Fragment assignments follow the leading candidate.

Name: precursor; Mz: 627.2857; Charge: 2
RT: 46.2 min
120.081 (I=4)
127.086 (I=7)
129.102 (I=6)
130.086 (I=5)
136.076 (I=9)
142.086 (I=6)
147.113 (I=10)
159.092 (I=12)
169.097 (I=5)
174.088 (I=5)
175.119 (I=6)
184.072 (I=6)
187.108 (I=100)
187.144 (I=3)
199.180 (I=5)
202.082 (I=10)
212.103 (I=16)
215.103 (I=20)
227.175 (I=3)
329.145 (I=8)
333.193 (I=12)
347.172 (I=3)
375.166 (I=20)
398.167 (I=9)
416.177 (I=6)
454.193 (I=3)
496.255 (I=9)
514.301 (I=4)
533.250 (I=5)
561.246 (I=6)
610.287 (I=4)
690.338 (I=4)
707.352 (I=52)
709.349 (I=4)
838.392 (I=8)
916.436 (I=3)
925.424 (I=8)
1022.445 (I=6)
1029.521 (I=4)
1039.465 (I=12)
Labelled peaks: y1 at 147.113 | y2 at 333.193 | y3 at 496.255 | y5 at 707.352 | y6 at 838.392 | y7 at 925.424 | y8 at 1039.465 | b2 at 215.103 | b3 at 329.145 | b4 at 416.177 | y1-18 at 129.102 | y1-17 at 130.086 | y8-17 at 1022.445 | b4-18 at 398.167 | a2 at 187.108 | int(NS-28) at 174.088 | int(NS-18) at 184.072 | int(NS) at 202.082 | int(PN) at 212.103 | int(PNY) at 375.166 | int(PNYW) at 561.246 | immonium Y at 136.076 | immonium W at 159.092
Candidate: DVNSMPNYWK
Est. probability: 0.99
Mods: none
Monoisotopic mass: 1252.5547 Da
Mass error: +1.7 ppm
Matched intensity: 83%
Backbone bonds with an ion: 7 of 9
Order not fixed by the main ion series: D1-V2, P6-N7

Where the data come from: Conditions of this sample: organism: Metallosphaera javensis; material: whole cells; treatment: none (host monoculture). Protease: trypsin. Instrument and fragmentation method: Orbitrap Exploris 480, HCD.